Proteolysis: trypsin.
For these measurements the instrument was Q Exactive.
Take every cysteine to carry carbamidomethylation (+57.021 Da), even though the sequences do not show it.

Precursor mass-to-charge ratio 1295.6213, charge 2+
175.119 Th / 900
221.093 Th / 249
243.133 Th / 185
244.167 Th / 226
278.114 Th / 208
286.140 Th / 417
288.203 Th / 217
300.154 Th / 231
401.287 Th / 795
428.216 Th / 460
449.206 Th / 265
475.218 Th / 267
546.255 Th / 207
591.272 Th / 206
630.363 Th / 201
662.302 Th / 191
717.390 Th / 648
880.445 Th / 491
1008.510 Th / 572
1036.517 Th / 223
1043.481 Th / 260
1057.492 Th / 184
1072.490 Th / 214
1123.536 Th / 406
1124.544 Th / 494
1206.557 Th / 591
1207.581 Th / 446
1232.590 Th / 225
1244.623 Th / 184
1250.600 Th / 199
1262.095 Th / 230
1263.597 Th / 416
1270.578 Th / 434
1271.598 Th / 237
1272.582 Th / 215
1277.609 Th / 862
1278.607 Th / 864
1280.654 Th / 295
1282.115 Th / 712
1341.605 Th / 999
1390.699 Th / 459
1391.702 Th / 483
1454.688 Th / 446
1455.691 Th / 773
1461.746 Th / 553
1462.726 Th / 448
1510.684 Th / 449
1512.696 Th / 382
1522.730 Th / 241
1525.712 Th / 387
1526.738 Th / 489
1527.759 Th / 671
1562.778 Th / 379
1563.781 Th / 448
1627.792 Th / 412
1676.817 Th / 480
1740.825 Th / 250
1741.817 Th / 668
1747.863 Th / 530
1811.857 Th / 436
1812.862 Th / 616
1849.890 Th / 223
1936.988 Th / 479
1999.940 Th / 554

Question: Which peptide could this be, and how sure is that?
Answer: YGVEAASTANTALAM[Oxidation]DQYSNDLLR (prob. 0.99)

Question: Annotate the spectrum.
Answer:
175.119: y1
221.093: b2
286.140: internal-GVE
288.203: y2
300.154: internal-VEA
401.287: y3
449.206: b4
591.272: b6
630.363: y5
717.390: y6
880.445: y7
1008.510: y8
1123.536: y9
1124.544: y9 isotope
1232.590: b13-NH3
1270.578: y10
1277.609: y11-CH4SO
1278.607: y11-CH4SO isotope
1341.605: y11
1390.699: y12-CH4SO
1391.702: y12-CH4SO isotope
1454.688: y12
1455.691: y12 isotope
1525.712: y13
1562.778: y14-CH4SO
1563.781: y14-CH4SO isotope
1676.817: y15-CH4SO
1740.825: y15
1747.863: y16-CH4SO
1811.857: y16
1812.862: y16 isotope
1999.940: y18

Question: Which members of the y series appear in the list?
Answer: y1, y2, y3, y5, y6, y7, y8, y9, y10, y11, y12, y13, y15, y16 and y18.